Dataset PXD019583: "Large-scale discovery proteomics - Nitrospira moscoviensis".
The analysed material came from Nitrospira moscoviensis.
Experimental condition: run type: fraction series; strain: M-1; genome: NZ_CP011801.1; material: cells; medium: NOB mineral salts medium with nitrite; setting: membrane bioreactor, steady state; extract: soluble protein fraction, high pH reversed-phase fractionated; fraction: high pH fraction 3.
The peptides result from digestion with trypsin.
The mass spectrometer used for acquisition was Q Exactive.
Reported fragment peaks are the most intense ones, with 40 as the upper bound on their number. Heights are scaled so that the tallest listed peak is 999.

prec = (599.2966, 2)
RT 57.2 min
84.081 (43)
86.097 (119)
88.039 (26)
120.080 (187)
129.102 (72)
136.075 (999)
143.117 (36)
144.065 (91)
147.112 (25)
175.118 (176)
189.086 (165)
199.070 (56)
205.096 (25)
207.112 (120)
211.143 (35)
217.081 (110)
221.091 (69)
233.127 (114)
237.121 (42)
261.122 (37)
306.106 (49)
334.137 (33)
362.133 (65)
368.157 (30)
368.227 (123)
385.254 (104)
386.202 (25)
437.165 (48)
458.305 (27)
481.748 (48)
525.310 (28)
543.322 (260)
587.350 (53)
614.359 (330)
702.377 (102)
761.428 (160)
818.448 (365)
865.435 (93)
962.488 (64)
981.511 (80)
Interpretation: DTYGFAGTPLR
Match confidence: 99%
Modified residues: none; Precursor mass error: -3.3 ppm; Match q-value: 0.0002; Taxon: Nitrospira moscoviensis; Residues the ladder does not order: D1-T2, G7-T8, P9-L10
Marked peaks: imm L/I (86.097), a1 (88.039), imm F (120.080), imm Y (136.075), y1 (175.118), a2 (189.086), b2-H2O (199.070), int. GF (205.096), int. PL (211.143), b2 (217.081), int. YG (221.091), b3-H2O (362.133), int. YGF (368.157), y3-NH3 (368.227), y3 (385.254), b4 (437.165), y5-H2O (525.310), y5 (543.322), y6 (614.359), y7 (761.428), y8 (818.448), y9 (981.511)
Further peaks fit a co-eluting peptide: AYPYDELVAR, charge 2, m/z 598.80; its peaks: y4 (458.305), y5 (587.350), y6 (702.377), y7 (865.435), y8 (962.488)